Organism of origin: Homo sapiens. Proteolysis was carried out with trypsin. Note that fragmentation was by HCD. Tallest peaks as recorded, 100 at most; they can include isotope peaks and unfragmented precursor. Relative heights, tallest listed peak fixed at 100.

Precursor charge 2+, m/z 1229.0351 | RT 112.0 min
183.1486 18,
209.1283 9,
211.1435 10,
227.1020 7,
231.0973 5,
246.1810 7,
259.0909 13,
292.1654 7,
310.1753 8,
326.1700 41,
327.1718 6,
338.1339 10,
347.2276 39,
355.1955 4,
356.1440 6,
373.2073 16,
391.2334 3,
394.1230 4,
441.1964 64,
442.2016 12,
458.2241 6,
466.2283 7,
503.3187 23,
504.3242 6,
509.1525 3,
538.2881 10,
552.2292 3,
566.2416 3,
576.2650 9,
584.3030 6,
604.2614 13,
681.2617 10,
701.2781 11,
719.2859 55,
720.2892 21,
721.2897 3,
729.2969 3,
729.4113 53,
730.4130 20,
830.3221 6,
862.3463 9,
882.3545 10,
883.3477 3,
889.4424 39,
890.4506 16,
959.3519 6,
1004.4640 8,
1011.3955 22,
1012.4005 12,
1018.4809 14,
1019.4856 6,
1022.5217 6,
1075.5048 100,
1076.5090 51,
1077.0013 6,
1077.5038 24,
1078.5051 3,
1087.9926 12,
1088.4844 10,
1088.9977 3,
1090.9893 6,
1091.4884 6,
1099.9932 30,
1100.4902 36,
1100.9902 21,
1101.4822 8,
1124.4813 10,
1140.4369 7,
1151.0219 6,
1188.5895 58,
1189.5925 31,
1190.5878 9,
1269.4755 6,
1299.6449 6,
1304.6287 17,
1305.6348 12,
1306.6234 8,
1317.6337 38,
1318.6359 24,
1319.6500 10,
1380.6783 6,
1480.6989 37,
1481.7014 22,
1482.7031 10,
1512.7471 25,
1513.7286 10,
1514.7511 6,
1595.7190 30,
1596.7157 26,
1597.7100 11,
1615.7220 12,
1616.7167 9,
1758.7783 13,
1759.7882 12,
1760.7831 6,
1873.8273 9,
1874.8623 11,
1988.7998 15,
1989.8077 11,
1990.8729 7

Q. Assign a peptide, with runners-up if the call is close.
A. EEPLDDYDYELGEC[Carbamidomethyl]PEGVTVK
P(correct): 0.99
Lower-ranked matches: none in contention

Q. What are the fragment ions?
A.
| m/z | ion |
|---|---|
| 246.1810 | y2+ +VK |
| 347.2276 | y3+ +T |
| 503.3187 | y5+ +GV |
| 729.4113 | y7+ +PE |
| 889.4424 | y8+ +C[Carbamidomethyl] |
| 1018.4809 | y9+ +E |
| 1075.5048 | y10+ +G |
| 1188.5895 | y11+ +L |
| 1317.6337 | y12+ +E |
| 1480.6989 | y13+ +Y |
| 1595.7190 | y14+ +D |
| 1758.7783 | y15+ +Y |
| 1873.8273 | y16+ +D |
| 1099.9932 | y19++ +PLD |
| 259.0909 | b2+ +EE |
| 356.1440 | b3+ +P |
| 862.3463 | b7+ |
| 1140.4369 | b9+ +DY |
| 1269.4755 | b10+ +E |
| 1090.9893 | y19-H2O++ |
| 338.1339 | b3-H2O+ |
| 566.2416 | b5-H2O+ |
| 681.2617 | b6-H2O+ |
| 959.3519 | b8-H2O+ |
| 231.0973 | a2+ |
| 183.1486 | int PL-CO |
| 211.1435 | int PL |
| 227.1020 | int EP |
| 326.1700 | int PLD |
| 394.1230 | int DDY |
| 441.1964 | int PLDD |
| 509.1525 | int DDYD |
| 604.2614 | int PLDDY |
| 719.2859 | int PLDDYD |
| 327.1718 | int PLD isotope |
| 442.2016 | int PLDD isotope |
| 504.3242 | y5+ isotope |
| 720.2892 | int PLDDYD isotope |
| 721.2897 | int PLDDYD 2nd isotope |
| 730.4130 | y7+ isotope |
| 890.4506 | y8+ isotope |
| 1019.4856 | y9+ isotope |
| 1076.5090 | y10+ isotope |
| 1077.5038 | y10+ 2nd isotope |
| 1078.5051 | y10+ 3rd isotope |
| 1091.4884 | y19-H2O++ isotope |
| 1100.4902 | y19++ isotope |
| 1100.9902 | y19++ 2nd isotope |
| 1101.4822 | y19++ 3rd isotope |
| 1189.5925 | y11+ isotope |
| 1190.5878 | y11+ 2nd isotope |
| 1318.6359 | y12+ isotope |
| 1319.6500 | y12+ 2nd isotope |
| 1481.7014 | y13+ isotope |
| 1482.7031 | y13+ 2nd isotope |
| 1596.7157 | y14+ isotope |
| 1597.7100 | y14+ 2nd isotope |
| 1759.7882 | y15+ isotope |
| 1760.7831 | y15+ 2nd isotope |

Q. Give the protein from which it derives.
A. MAX gene-associated protein (MGA, Q8IWI9), residues 383 to 403.